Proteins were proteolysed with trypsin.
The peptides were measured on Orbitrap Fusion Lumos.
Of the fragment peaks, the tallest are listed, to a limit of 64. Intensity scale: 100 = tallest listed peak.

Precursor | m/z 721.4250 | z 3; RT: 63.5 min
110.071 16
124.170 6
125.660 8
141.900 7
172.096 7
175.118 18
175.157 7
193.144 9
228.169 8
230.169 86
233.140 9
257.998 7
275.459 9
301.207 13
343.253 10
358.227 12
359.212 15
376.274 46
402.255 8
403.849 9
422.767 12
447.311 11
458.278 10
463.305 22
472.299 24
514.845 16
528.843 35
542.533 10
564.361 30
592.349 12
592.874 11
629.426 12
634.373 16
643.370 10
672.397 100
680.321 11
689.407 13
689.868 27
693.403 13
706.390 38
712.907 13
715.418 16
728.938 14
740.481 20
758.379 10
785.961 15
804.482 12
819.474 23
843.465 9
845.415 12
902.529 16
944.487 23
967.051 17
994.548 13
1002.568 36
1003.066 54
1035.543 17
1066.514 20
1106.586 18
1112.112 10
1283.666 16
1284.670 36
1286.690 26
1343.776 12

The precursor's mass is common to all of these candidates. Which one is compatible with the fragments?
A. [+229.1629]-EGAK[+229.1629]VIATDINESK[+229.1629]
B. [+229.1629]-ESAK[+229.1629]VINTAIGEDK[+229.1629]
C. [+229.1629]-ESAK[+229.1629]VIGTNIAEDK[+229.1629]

Answer: A
Matched b and y ions stand at 17 for A, 3 for B and 4 for C.

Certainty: 99%
Fragment matches: b9^2+ = 672.397, cleaved tag = 230.169, y1 = 376.274, y4 = 706.390, b6^2+ = 528.843, b7^2+ = 564.361, b5^2+ = 472.299, y5 = 819.474, y2 = 463.305, y8 = 1106.586, y7 = 1035.543, y13^2+ = 902.529, precursor-18^3+ = 715.418, b11^2+ = 785.961, b1 = 359.212, b10^2+ = 728.938, b9 = 1343.776, y3 = 592.349, b4^2+ = 422.767